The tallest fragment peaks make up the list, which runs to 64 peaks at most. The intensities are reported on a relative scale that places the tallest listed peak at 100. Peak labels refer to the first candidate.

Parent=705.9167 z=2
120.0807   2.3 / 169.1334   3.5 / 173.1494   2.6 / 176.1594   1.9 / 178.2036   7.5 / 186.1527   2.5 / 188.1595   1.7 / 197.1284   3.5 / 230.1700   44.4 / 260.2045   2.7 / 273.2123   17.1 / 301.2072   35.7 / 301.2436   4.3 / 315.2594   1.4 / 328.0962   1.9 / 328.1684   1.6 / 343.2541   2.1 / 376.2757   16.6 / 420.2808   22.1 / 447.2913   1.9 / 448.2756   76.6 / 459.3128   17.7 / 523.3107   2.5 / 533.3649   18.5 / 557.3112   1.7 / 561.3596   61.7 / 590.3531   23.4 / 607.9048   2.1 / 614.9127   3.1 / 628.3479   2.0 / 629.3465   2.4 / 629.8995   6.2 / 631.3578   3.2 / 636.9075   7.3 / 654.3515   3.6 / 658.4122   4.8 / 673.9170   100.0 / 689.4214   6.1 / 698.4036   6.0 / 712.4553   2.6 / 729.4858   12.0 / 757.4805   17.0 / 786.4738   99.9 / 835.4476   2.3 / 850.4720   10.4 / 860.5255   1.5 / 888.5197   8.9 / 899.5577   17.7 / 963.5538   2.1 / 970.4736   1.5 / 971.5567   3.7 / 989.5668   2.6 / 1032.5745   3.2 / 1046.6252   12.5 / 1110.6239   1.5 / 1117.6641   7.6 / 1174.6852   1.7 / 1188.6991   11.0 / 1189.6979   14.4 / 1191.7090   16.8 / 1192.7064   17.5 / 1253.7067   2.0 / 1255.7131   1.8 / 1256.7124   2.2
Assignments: 376.28 = y1 +K(+229.16); 523.31 = y2 +M(+15.99); 654.35 = y3 +M; 850.47 = y5 +PV; 963.55 = y6 +L; 1110.62 = y7 +F; 301.21 = b1 +(+229.16)-A; 448.28 = b2 +F; 561.36 = b3 +L; 658.41 = b4 +P; 757.48 = b5 +V; 888.52 = b6 +M; 459.31 = y2-CH4SO; 590.35 = y3-CH4SO; 689.42 = y4-CH4SO; 786.47 = y5-CH4SO; 899.56 = y6-CH4SO; 1046.63 = y7-CH4SO; 971.56 = b7-CH4SO; 273.21 = a1; 420.28 = a2; 533.36 = a3; 729.49 = a5; 860.53 = a6; 673.92 = p-CH4SO++; 328.17 = int PVM; 120.08 = immonium F; 230.17 = intact tag
Proposed sequence: (+229.16)-AFLPVMM(+15.99)K(+229.16)
Match probability: 99%
Not ruled out: none found
Mods: a TMT 6/10/11-plex tag on the N-terminus, oxidation on M7 and a TMT 6/10/11-plex tag on K8
Monoisotopic mass: 1409.8180 Da
Error: +0.6 ppm
Intensity explained: 80%
Bond coverage: 7 of 7
Protein's organism: Mus musculus
Stretches of unproven order: none

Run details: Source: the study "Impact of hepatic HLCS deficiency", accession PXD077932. The sample comes from Mus musculus. Experimental condition: run type: fraction series; material: liver; genotype: Hlcs floxed; time: 24 h fasted; tmt mix: eGFP-injected control and iCre-injected Hlcs liver knockout; fraction: 24. Proteins were digested with trypsin. Peptides were fragmented with HCD and the spectra were recorded on Orbitrap Fusion Lumos.